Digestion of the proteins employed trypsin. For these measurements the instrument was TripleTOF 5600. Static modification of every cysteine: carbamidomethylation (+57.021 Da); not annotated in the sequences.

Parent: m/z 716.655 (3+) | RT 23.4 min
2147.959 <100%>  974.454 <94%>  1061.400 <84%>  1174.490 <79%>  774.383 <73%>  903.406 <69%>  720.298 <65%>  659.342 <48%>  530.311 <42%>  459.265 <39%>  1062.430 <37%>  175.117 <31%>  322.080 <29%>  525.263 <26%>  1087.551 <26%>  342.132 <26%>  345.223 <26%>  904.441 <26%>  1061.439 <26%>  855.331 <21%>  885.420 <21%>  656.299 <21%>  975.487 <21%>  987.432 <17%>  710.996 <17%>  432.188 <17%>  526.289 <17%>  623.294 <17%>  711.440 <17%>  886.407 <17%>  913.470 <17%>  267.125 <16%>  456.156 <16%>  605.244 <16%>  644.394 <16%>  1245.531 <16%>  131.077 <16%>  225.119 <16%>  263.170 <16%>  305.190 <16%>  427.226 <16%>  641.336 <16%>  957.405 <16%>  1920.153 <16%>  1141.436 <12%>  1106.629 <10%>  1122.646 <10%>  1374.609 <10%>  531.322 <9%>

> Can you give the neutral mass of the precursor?
First m/z − 1.00728, then × 3: 2146.943 Da.

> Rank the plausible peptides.
M[Oxidation]ASGELDPDELAEDEANGLR
Match probability: 99%
Not ruled out: none found

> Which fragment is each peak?
175.117: y1, 345.223: y3, 459.265: y4, 530.311: y5, 659.342: y6, 774.383: y7, 903.406: y8, 974.454: y9, 1087.551: y10, 720.298: b7, 1061.400: b10, 1174.490: b11, 1245.531: b12, 641.336: y6-18, 885.420: y8-18, 886.407: y8-17, 342.132: internal PDE

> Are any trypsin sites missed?
The peptide contains none.

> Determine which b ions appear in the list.
b7, b10, b11 and b12.